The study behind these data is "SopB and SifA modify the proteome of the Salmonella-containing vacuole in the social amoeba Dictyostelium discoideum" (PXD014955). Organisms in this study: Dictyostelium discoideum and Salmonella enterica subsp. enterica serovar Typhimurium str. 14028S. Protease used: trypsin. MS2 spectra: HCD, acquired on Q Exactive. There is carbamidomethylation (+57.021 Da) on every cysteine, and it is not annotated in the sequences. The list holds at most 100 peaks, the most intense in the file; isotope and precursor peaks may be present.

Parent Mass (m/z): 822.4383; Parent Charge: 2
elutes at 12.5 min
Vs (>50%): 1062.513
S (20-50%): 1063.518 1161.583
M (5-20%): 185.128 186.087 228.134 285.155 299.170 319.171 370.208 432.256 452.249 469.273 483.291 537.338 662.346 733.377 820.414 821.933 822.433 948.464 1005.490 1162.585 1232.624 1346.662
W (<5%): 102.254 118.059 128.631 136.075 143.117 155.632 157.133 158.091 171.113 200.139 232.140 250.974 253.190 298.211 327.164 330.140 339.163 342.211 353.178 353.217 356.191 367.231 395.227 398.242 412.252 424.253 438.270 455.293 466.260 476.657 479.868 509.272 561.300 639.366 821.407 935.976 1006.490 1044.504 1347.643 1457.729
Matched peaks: none made
ID: unassigned